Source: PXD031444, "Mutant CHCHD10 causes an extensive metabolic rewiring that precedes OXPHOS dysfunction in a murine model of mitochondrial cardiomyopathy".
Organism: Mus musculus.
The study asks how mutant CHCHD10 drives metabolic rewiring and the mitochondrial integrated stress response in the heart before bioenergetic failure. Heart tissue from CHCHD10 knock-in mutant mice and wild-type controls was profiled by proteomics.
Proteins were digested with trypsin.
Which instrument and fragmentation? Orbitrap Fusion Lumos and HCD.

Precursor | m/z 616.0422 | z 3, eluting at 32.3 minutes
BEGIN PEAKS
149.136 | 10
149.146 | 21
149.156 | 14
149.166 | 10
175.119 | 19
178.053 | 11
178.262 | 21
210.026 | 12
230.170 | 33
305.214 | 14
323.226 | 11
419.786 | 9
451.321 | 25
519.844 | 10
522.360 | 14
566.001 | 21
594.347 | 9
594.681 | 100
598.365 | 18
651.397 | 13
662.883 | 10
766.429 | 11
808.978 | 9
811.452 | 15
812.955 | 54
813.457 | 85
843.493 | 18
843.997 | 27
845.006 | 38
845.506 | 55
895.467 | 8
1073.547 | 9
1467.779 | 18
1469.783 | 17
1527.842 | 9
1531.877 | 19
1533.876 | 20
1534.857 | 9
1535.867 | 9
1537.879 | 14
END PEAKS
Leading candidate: [TMTpro]-K[TMTpro]TLEDEAK[TMTpro]
How sure: 0.90
Modifications: a TMTpro tag on the N-terminus, a TMTpro tag on K1 and a TMTpro tag on K8; Elemental formula: C63[13C]21H143N13[15N]6O25; Calculated mass: 1845.1029 Da; Precursor error: +1.0 ppm; Share of listed intensity explained: 14%; Backbone bonds with an ion: 6 of 7; Source protein: Myosin-9 (Myh9, Q8VDD5); Stretches of unproven order: K1-T2
Fragment assignments: 305.21 intact tag; 419.79 b2(2+); 451.32 y1; 522.36 y2; 598.37 b5(2+); 651.40 y3; 662.88 b6(2+); 766.43 y4; 895.47 y5